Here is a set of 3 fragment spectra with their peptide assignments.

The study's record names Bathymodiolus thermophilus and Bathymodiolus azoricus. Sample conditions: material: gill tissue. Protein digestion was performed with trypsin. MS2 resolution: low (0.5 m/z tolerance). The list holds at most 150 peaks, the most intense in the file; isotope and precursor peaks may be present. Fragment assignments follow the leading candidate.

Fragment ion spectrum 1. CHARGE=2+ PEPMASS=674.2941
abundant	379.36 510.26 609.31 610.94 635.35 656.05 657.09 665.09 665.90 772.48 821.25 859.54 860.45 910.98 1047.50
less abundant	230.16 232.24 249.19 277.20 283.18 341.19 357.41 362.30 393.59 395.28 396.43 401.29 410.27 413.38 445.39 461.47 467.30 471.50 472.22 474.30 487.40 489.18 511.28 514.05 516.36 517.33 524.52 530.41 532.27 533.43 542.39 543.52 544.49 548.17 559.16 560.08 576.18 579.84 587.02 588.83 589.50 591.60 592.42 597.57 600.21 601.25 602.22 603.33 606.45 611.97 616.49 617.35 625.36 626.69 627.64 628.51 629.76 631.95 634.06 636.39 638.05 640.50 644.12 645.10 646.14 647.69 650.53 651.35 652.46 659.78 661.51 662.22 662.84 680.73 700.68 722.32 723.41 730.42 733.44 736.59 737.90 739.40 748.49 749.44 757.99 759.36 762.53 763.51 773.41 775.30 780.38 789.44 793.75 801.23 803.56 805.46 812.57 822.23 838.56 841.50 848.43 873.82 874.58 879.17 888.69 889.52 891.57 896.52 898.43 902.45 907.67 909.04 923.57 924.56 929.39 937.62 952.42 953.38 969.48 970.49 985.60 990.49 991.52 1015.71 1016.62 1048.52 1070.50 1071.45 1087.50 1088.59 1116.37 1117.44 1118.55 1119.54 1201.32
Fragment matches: 665.09 p-H2O++, 859.54 y7+, 510.26 y4+, 609.31 y5+, 860.45 y7+ isotope, 379.36 y3+, 772.48 y6+, 1047.50 y9+, 1048.52 y9+ isotope, 472.22 b5-NH3+, 722.32 b7-NH3+, 1118.55 y10+, 576.18 b6+, 990.49 y8+, 489.18 b5+, 773.41 y6+ isotope, 969.48 b9+, 559.16 b6-NH3+, 511.28 y4+ isotope, 283.18 b3-H2O+, 1119.54 y10+ isotope, 739.40 b7+, 952.42 b9-NH3+, 341.19 b4-NH3+, 232.24 y2+, 230.16 b2+, 723.41 b7-NH3+ isotope, 362.30 y3-NH3+
Proposed peptides:
1. DNAGMSYVMFGR - 99%

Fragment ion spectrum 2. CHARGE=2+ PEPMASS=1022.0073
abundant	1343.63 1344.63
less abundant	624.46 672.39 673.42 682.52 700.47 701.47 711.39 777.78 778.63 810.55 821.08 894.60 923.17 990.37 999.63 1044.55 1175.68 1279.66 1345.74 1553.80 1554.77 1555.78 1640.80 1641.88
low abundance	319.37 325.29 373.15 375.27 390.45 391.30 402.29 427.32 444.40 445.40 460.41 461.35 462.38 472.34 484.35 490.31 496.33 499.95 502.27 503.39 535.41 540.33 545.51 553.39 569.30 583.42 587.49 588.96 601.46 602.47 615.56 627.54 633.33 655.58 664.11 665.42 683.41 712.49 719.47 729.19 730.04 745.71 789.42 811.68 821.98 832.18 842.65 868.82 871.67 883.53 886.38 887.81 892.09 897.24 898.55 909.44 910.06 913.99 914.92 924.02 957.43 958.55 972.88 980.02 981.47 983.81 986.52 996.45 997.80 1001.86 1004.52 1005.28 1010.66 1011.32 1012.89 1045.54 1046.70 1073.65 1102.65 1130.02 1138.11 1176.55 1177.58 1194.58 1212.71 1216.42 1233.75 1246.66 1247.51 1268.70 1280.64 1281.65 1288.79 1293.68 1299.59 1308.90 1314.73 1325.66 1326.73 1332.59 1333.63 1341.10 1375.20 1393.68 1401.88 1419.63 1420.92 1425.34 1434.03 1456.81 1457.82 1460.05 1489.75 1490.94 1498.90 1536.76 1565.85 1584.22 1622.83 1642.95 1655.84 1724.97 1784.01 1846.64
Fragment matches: 1343.63 y13+, 1344.63 y13+ isotope, 672.39 y13++ or a7+, 1554.77 a15+, 777.78 y15++, 700.47 b7+, 1553.80 y15+, 821.08 y16++, 682.52 b7-H2O+, 711.39 y7+, 923.17 y18++, 1640.80 y16+, 1641.88 y16+ isotope, 1044.55 y10+, 1175.68 y11+, 701.47 b7+ isotope, 624.46 y6+, 810.55 y8+, 894.60 y17++, 999.63 b10+, 1333.63 b13+ isotope, 1332.59 b13+, 1724.97 b17+, 1045.54 y10+ isotope, 461.35 y5+, 490.31 b5+, 811.68 y8+ isotope, 587.49 b6+, 375.27 a4+, 1419.63 b14+, 1246.66 y12+, 712.49 y7+ isotope, 1176.55 y11+ isotope, 1247.51 y12+ isotope
Proposed peptides:
1. VVGFSPIPAMSM(ox)VSYAAGSR - 99%

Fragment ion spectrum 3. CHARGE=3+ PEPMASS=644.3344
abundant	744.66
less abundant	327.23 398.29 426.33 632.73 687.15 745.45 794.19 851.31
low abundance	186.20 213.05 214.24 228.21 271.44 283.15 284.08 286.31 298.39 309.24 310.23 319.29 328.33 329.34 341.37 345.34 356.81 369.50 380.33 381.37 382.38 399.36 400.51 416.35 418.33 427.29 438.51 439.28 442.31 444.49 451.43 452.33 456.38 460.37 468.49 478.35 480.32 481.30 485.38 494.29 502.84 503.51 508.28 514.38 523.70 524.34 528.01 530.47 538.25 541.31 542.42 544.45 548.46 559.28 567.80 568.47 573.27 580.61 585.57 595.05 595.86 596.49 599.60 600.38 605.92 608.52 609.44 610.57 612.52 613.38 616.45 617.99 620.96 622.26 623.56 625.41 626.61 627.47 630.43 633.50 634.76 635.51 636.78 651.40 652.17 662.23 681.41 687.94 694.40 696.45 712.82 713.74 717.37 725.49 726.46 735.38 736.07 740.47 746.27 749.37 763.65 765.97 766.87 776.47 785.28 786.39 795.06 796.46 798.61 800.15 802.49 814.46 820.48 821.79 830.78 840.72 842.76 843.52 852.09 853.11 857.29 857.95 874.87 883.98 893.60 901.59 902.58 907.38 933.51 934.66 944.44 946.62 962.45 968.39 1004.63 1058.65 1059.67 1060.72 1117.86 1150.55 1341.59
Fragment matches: 744.66 y15++, 687.15 y14++, 426.33 b4-H2O+, 851.31 y17++, 794.19 y16++, 327.23 b3-H2O+, 595.05 y12++, 626.61 b13-H2O++, 567.80 y17+++, 427.29 b4-H2O+ isotope
Proposed peptides:
1. ETNVDALAIAIGTSHGAYK - 90%